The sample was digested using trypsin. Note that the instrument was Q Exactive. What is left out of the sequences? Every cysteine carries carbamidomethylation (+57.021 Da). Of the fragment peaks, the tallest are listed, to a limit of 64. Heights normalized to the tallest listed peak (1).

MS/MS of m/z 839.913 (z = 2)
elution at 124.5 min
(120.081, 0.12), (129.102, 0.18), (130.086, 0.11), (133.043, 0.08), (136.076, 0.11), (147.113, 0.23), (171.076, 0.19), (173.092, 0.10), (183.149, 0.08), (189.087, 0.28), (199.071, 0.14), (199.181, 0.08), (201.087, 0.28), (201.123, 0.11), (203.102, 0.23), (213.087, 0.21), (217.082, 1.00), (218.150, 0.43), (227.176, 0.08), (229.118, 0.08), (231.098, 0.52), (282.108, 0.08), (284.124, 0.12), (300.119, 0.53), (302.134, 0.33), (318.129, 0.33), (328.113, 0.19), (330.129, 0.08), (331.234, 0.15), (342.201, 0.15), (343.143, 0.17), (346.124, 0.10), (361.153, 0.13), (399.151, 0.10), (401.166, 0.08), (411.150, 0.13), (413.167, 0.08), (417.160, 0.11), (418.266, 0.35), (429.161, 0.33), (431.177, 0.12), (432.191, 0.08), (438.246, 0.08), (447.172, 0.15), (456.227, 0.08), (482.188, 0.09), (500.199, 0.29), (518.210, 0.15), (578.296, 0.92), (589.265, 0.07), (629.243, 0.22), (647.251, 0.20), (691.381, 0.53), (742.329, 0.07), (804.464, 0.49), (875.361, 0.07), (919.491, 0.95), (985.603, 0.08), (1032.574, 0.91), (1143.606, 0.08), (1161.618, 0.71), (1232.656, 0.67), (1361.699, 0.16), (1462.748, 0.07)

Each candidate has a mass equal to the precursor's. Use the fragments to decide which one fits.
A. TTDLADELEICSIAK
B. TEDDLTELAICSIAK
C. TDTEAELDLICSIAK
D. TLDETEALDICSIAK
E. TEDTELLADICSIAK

The peptide is TDTEAELDLICSIAK (C). Series b and y, matched ions: 9 for A, 9 for B, 19 for C, 7 for D and 10 for E.

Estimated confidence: 0.99
Peak annotations: 147.113: y1, 218.150: y2, 331.234: y3, 418.266: y4, 578.296: y5, 691.381: y6, 804.464: y7, 919.491: y8, 1032.574: y9, 1161.618: y10, 1232.656: y11, 1361.699: y12, 1462.748: y13, 217.082: b2, 318.129: b3, 447.172: b4, 518.210: b5, 647.251: b6, 875.361: b8, 129.102: y1-H2O, 130.086: y1-NH3, 201.123: y2-NH3, 1143.606: y10-H2O, 199.071: b2-H2O, 300.119: b3-H2O, 429.161: b4-H2O, 500.199: b5-H2O, 629.243: b6-H2O, 742.329: b7-H2O, 189.087: a2, 173.092: int EA-CO, 199.181: int LI-CO, 201.087: int EA, 203.102: int TE-CO, 213.087: int TE-H2O, 227.176: int LI, 229.118: int LD, 231.098: int TE, 284.124: int TEA-H2O, 302.134: int TEA, 328.113: int DTE-H2O, 330.129: int EAE, 342.201: int LDL, 343.143: int ICS-H2O, 346.124: int DTE, 361.153: int ICS, 417.160: int DTEA, 431.177: int TEAE, 432.191: int CSIA, 133.043: imm C(cam)